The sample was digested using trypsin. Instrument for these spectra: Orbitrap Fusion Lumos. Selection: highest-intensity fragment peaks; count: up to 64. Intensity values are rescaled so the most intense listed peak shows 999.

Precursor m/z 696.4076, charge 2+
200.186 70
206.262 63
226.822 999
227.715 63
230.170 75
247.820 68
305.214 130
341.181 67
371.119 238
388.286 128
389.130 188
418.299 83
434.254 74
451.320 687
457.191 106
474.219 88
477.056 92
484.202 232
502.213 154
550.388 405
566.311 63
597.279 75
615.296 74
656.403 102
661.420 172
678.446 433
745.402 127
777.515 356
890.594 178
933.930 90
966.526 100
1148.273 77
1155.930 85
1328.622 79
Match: DGDTLLVQVK(+304.21) - almost certain, 99%
Modifications: a TMTpro tag on K10; Formula: C55[13C]7H107N13[15N]2O20; Monoisotopic mass: 1390.7992 Da; Matched intensity: 55%; Bonds covered: 6 of 9; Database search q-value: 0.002; Order not shown by the fragments: D1-T4
Labelled peaks:
200.186 70 unassigned
206.262 63 unassigned
226.822 999 unassigned
227.715 63 unassigned
230.170 75 unassigned
247.820 68 unassigned
305.214 130 tag ion
341.181 67 unassigned
371.119 238 b4-H2O
388.286 128 unassigned
389.130 188 b4
418.299 83 unassigned
434.254 74 unassigned
451.320 687 y1
457.191 106 unassigned
474.219 88 a5
477.056 92 unassigned
484.202 232 b5-H2O
502.213 154 b5
550.388 405 y2
566.311 63 unassigned
597.279 75 unassigned
615.296 74 b6
656.403 102 unassigned
661.420 172 y3-NH3
678.446 433 y3
745.402 127 unassigned
777.515 356 y4
890.594 178 y5
933.930 90 unassigned
966.526 100 unassigned
1148.273 77 unassigned
1155.930 85 unassigned
1328.622 79 unassigned